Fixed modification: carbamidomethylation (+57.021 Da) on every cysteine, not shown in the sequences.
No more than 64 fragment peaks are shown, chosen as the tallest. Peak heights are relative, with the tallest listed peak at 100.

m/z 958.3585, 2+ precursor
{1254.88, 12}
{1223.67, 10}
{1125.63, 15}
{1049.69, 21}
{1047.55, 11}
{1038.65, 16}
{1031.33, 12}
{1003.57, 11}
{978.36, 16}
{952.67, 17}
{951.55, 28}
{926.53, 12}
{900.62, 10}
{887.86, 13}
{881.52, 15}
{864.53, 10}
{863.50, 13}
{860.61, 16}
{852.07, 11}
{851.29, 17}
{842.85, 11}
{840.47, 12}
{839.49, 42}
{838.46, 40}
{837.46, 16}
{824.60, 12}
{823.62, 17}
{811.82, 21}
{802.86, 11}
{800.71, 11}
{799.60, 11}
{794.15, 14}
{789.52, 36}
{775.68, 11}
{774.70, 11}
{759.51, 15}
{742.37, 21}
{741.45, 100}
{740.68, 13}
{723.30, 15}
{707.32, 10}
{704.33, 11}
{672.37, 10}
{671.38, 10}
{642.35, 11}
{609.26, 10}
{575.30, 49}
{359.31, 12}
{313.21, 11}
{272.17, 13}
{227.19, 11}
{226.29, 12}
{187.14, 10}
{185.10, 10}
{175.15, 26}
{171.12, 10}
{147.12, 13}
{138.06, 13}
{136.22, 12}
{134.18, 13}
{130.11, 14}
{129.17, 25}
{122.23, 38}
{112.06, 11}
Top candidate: TS[+79.9663]S[+79.9663]KESSPIPS[+79.9663]PTSDR
Chance of being right: 0.45
Competing matches: T[+79.9663]SS[+79.9663]KESSPIPS[+79.9663]PTSDR (0.35); T[+79.9663]S[+79.9663]SKESSPIPS[+79.9663]PTSDR (0.10)
These differ only in where the modification sits.
Protein match: Spectrin beta chain, non-erythrocytic 1 (SPTBN1, Q01082)
Residues: 2159-2174
Taxon: Homo sapiens
Neutral mass: 1914.702 Da
Peaks accounted for for the first candidate:
{1254.88, 12} "unknown"
{1223.67, 10} "y11"
{1125.63, 15} "y11-H3PO4"
{1049.69, 21} "y9"
{1047.55, 11} "unknown"
{1038.65, 16} "y10-H3PO4"
{1031.33, 12} "unknown"
{1003.57, 11} "unknown"
{978.36, 16} "unknown"
{952.67, 17} "unknown"
{951.55, 28} "y9-H3PO4"
{926.53, 12} "unknown"
{900.62, 10} "unknown"
{887.86, 13} "unknown"
{881.52, 15} "unknown"
{864.53, 10} "unknown"
{863.50, 13} "unknown"
{860.61, 16} "unknown"
{852.07, 11} "unknown"
{851.29, 17} "unknown"
{842.85, 11} "unknown"
{840.47, 12} "y7 iso1"
{839.49, 42} "y7"
{838.46, 40} "unknown"
{837.46, 16} "unknown"
{824.60, 12} "unknown"
{823.62, 17} "unknown"
{811.82, 21} "unknown"
{802.86, 11} "unknown"
{800.71, 11} "unknown"
{799.60, 11} "unknown"
{794.15, 14} "unknown"
{789.52, 36} "unknown"
{775.68, 11} "y14-H3PO4++"
{774.70, 11} "unknown"
{759.51, 15} "unknown"
{742.37, 21} "unknown"
{741.45, 100} "y7-H3PO4"
{740.68, 13} "unknown"
{723.30, 15} "unknown"
{707.32, 10} "unknown"
{704.33, 11} "unknown"
{672.37, 10} "unknown"
{671.38, 10} "unknown"
{642.35, 11} "unknown"
{609.26, 10} "unknown"
{575.30, 49} "y5"
{359.31, 12} "y3-H2O"
{313.21, 11} "unknown"
{272.17, 13} "y2-H2O"
{227.19, 11} "unknown"
{226.29, 12} "unknown"
{187.14, 10} "unknown"
{185.10, 10} "unknown"
{175.15, 26} "y1"
{171.12, 10} "b2-H3PO4"
{147.12, 13} "unknown"
{138.06, 13} "unknown"
{136.22, 12} "unknown"
{134.18, 13} "unknown"
{130.11, 14} "unknown"
{129.17, 25} "unknown"
{122.23, 38} "unknown"
{112.06, 11} "unknown"

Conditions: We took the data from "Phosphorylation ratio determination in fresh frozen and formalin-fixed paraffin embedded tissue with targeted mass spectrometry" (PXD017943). The sample is from Homo sapiens. Experimental condition: material: formalin-fixed paraffin-embedded brain tissue; clinical group: normal brain. Acquisition instrument: Orbitrap Fusion Lumos. Expect fragment mass errors of up to 0.5 m/z.